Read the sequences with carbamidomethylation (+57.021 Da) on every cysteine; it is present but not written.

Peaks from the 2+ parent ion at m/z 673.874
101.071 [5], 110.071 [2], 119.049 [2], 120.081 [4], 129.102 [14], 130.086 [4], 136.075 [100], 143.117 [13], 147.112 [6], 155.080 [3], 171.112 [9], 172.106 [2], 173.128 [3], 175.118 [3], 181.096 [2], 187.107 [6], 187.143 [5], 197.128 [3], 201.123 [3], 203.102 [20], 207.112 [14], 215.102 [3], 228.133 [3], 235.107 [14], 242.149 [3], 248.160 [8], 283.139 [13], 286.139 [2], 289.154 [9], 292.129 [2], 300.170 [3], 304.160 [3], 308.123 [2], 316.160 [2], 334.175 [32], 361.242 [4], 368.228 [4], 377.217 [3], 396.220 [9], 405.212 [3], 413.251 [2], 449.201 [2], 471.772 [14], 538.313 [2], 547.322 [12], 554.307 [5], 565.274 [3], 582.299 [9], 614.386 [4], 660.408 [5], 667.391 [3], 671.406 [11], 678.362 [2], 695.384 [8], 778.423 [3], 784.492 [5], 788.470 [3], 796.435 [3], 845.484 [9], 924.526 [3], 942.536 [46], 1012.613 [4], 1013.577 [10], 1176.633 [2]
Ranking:
1. GLYAPGQLWLTK: near certain
Mods: none
Theoretical neutral mass: 1345.7394 Da
Matched intensity: 75%
Protein match: Signal peptidase complex catalytic subunit SEC11 (110674166, Q1HRM6)
Protein positions: 129-140
Protein's organism: Aedes aegypti
Precursor neutral mass: 1345.733 Da
Ions assigned: imm. Q at 101.071, y1-H2O at 129.102, y1-NH3 at 130.086, imm. Y at 136.075, a2 at 143.117, y1 at 147.112, internal PG at 155.080, b2 at 171.112, internal YA-CO at 207.112, internal YA at 235.107, internal QL at 242.149, y2 at 248.160, internal PGQ at 283.139, internal LW at 300.170, b3 at 334.175, y3 at 361.242, a4 at 377.217, internal PGQL at 396.220, b4 at 405.212, internal LWL at 413.251, y8++ at 471.772, y4 at 547.322, internal PGQLW at 582.299, y5 at 660.408, internal PGQLWL at 695.384, y6 at 788.470, y7 at 845.484, y8-H2O at 924.526, y8 at 942.536, y9 at 1013.577, y10 at 1176.633

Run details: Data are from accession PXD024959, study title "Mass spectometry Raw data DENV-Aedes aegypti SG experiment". The study covers Aedes aegypti and Dengue virus. Enzymatic digestion was performed using trypsin.